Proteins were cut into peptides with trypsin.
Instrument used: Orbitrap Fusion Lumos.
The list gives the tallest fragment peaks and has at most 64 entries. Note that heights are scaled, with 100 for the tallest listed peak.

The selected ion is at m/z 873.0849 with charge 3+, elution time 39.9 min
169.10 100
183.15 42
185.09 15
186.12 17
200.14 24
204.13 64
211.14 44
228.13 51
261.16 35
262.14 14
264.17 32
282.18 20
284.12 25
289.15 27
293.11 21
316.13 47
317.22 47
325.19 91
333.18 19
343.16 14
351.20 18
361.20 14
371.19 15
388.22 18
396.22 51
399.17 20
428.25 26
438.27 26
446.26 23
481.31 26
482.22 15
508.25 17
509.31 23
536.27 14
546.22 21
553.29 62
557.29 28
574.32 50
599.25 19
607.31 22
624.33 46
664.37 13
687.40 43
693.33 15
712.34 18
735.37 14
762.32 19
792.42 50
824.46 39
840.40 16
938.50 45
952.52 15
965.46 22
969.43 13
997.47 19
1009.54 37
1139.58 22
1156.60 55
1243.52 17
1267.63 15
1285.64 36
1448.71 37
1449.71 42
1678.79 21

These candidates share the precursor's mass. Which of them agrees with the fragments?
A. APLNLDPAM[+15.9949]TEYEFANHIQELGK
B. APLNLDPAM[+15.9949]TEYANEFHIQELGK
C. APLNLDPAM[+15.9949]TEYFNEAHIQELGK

APLNLDPAM[+15.9949]TEYEFANHIQELGK (A).

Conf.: 0.99
Peaks accounted for: b(2) 169.10, internal PLN 325.19, y(2) 204.13, internal PLNLD 553.29, y(10) 1156.60, internal LN 228.13, b(4) 396.22, y(5) 574.32, b(8) 792.42, internal PAM[+15.9949] 316.13, y(3) 317.22, b(6) 624.33, y(8) 938.50, internal PL 211.14, y(6) 687.40, internal PL-CO 183.15, y(12) iso1 1449.71, y(7) 824.46, y(12) 1448.71, y(9) 1009.54, y(11) 1285.64, b(3)-H2O 264.17, y(5)-NH3 557.29, a(5) 481.31, y(4)-H2O 428.25, internal PLNL 438.27, internal DPA 284.12, internal LN-CO 200.14, b(5) 509.31, y(4) 446.26, y(10)-NH3 1139.58, y(17)-CH4SO(2+) 965.46, b(6)-NH3 607.31, internal PAM[+15.9949]TE 546.22, y(14) 1678.79, internal EY 293.11, b(3) 282.18, y(17)(2+) 997.47, internal HIQE 508.25, y(2)-H2O 186.12, internal IQE 371.19, y(11)-H2O 1267.63, internal NLD 343.16